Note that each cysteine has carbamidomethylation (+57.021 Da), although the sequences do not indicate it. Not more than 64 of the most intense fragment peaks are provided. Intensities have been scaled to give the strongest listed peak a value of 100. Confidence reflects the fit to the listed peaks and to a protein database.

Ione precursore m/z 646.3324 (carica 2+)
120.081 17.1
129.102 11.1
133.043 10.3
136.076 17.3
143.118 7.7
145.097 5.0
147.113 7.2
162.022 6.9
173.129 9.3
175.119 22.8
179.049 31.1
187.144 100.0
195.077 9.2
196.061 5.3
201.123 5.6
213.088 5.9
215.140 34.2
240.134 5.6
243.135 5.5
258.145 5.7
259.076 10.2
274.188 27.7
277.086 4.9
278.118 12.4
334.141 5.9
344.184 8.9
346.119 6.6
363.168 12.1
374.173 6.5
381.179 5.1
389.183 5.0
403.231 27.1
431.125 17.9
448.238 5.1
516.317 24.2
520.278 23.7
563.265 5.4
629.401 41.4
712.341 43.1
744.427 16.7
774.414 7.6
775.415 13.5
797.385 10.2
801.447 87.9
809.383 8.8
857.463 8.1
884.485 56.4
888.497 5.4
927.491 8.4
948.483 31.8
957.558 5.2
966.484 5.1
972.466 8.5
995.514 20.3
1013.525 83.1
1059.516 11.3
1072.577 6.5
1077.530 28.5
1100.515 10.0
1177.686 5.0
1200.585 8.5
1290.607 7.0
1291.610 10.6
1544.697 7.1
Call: TLEM[Oxidation]GDLIEVR
Confidence: high, 99%
PTMs: oxidation on M4 | Monoisotopic mass: 1290.6490 Da | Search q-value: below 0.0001
Peak annotations:
120.081 17.1 (none)
129.102 11.1 (none)
133.043 10.3 (none)
136.076 17.3 (none)
143.118 7.7 (none)
145.097 5.0 (none)
147.113 7.2 (none)
162.022 6.9 (none)
173.129 9.3 (none)
175.119 22.8 (y1)
179.049 31.1 (none)
187.144 100.0 (a2)
195.077 9.2 (none)
196.061 5.3 (none)
201.123 5.6 (none)
213.088 5.9 (none)
215.140 34.2 (b2)
240.134 5.6 (none)
243.135 5.5 (LE internal)
258.145 5.7 (none)
259.076 10.2 (EM[Oxidation]-H2O internal)
274.188 27.7 (y2)
277.086 4.9 (EM[Oxidation] internal)
278.118 12.4 (none)
334.141 5.9 (none)
344.184 8.9 (b3)
346.119 6.6 (none)
363.168 12.1 (none)
374.173 6.5 (none)
381.179 5.1 (none)
389.183 5.0 (none)
403.231 27.1 (y3)
431.125 17.9 (none)
448.238 5.1 (none)
516.317 24.2 (y4)
520.278 23.7 (none)
563.265 5.4 (none)
629.401 41.4 (y5)
712.341 43.1 (none)
744.427 16.7 (y6)
774.414 7.6 (none)
775.415 13.5 (none)
797.385 10.2 (none)
801.447 87.9 (y7)
809.383 8.8 (none)
857.463 8.1 (none)
884.485 56.4 (y8-CH4SO)
888.497 5.4 (none)
927.491 8.4 (none)
948.483 31.8 (y8)
957.558 5.2 (none)
966.484 5.1 (none)
972.466 8.5 (none)
995.514 20.3 (none)
1013.525 83.1 (y9-CH4SO)
1059.516 11.3 (y9-H2O)
1072.577 6.5 (none)
1077.530 28.5 (y9)
1100.515 10.0 (none)
1177.686 5.0 (none)
1200.585 8.5 (none)
1290.607 7.0 (none)
1291.610 10.6 (none)
1544.697 7.1 (none)

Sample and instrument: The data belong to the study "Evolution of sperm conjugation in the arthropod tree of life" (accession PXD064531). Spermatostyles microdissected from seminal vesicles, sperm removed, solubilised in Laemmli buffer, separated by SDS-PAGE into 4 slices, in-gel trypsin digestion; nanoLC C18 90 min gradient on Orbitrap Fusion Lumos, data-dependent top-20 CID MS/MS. Digestion enzyme: trypsin. Mass spectrometer: Orbitrap Fusion Lumos.